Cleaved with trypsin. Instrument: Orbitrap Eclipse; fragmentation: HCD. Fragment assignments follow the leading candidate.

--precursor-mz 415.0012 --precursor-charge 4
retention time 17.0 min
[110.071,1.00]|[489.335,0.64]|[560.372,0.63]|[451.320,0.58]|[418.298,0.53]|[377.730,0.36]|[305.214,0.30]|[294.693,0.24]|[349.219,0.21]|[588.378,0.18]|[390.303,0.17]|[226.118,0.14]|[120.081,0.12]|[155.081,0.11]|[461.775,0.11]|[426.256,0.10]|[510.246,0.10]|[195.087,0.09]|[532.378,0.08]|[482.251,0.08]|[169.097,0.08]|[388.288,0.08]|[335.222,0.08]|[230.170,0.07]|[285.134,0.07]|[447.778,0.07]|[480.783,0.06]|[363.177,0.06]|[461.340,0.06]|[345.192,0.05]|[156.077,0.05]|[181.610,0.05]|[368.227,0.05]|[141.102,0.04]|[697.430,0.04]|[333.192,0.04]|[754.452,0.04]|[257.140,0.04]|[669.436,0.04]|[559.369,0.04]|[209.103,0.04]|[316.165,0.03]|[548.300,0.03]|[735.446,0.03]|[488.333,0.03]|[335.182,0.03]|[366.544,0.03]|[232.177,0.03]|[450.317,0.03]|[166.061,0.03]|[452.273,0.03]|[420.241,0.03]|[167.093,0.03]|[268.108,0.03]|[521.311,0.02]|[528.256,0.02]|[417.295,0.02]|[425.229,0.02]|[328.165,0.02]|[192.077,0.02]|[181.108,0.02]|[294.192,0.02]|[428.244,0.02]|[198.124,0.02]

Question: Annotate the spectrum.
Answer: y1 (451.320), y2 (588.378), y2²⁺ (294.693), y3 (735.446), y3²⁺ (368.227), y5²⁺ (452.273), y6²⁺ (480.783), y7³⁺ (366.544), b1 (418.298), b2 (489.335), b3 (560.372), b4 (697.430), b4²⁺ (349.219), b5 (754.452), b5²⁺ (377.730), b6²⁺ (426.256), b7²⁺ (461.775), a1 (390.303), a2 (461.340), a3 (532.378), a4 (669.436), internal-PA-CO (141.102), internal-GP (155.081), internal-HG-CO (167.093), internal-PA (169.097), internal-AH-CO (181.108), internal-HG (195.087), internal-AH (209.103), internal-GPA (226.118), internal-FH-CO (257.140), internal-FH (285.134), internal-PAF (316.165), internal-AHGP (363.177), imm. H (110.071), imm. F (120.081), cleaved tag (305.214)

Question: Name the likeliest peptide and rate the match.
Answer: [+304.2071]-LAAHGPAFHK[+304.2071] [0.99]

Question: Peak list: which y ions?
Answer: y1, y2, y3, y5, y6 and y7.

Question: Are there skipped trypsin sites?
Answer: The peptide contains none.